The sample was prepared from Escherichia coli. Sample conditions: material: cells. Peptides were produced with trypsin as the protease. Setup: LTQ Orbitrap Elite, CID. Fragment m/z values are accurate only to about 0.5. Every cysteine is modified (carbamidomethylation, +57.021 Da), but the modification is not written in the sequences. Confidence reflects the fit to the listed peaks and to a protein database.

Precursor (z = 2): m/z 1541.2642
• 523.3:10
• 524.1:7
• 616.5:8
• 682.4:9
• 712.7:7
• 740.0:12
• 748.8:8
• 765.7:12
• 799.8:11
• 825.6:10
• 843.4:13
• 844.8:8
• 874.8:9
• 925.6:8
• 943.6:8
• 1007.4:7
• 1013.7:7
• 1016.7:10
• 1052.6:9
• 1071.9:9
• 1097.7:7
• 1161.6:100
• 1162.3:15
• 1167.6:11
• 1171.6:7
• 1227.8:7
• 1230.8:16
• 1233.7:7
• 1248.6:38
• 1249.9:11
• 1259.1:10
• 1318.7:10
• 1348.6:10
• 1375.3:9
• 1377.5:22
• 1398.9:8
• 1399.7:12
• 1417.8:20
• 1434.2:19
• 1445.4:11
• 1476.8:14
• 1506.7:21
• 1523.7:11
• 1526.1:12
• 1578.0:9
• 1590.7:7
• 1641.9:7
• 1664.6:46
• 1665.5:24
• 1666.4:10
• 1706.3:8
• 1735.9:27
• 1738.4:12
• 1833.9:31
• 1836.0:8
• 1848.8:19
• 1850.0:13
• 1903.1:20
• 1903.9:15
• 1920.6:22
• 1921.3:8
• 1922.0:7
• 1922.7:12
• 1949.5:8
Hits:
#1 AIAAGASAVMVGSM[+15.9949]LAGTEESPGEIELYQGR (prob. 0.85)
Molecular formula: C130H213N35O47S2
Mass error: +11.2 ppm
Intensity explained: 50%
Bond coverage: 11 of 30
Organism: Escherichia coli
Residues whose order the peaks leave open: A1-V9, V11-M14, G17-T18, P22-G23, E24-L27, Y28-R31
What each peak is: 1161.6 y10, 1664.6 y15, 1248.6 y11, 1833.9 b20, 1735.9 y16, 1665.5 y15 isotope, 1377.5 y12, 1920.6 b21, 1506.7 y13, 1417.8 b16, 1848.8 y17, 843.4 b10, 1850.0 y17 isotope, 1399.7 b16-H2O, 523.3 y4, 1318.7 a15, 1007.4 y8, 1233.7 b14, 712.7 b9, 1590.7 y14-NH3